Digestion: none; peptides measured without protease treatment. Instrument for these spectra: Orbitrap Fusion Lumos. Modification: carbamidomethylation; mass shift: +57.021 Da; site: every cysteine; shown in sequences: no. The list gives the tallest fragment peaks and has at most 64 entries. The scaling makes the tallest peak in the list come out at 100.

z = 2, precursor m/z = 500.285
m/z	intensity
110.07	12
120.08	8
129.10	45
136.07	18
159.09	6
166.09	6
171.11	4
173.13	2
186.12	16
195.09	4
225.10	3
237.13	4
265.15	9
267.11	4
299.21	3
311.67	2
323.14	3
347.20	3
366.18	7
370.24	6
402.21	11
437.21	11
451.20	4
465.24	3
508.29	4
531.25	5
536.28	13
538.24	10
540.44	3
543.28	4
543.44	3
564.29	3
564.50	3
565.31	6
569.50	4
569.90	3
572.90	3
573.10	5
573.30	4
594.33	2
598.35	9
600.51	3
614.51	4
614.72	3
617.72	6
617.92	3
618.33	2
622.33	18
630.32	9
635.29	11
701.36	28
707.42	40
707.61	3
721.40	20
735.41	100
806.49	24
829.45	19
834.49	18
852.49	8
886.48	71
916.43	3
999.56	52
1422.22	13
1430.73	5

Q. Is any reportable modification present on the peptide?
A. No, there is none to report.

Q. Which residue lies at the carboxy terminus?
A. It is phenylalanine (F).

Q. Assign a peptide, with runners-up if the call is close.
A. IGKAVEHVF
Match confidence: confident
Not ruled out: none

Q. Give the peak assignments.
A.
735.41 → b7
886.48 → y8
999.56 → precursor
707.42 → a7
701.36 → y6
806.49 → a8
829.45 → y7
834.49 → b8
186.12 → internal GK
110.07 → imm H
437.21 → internal AVEH
402.21 → y3
265.15 → y2
630.32 → y5
598.35 → b6
120.08 → imm F
366.18 → internal VEH
370.24 → b4
166.09 → y1
531.25 → y4
237.13 → internal HV
171.11 → b2
267.11 → internal EH
465.24 → internal VEHV
299.21 → b3

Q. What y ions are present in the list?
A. y1, y2, y3, y4, y5, y6, y7 and y8.

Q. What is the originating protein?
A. Spindlin-4 (SPIN4, Q56A73, Homo sapiens), residues 119 to 127.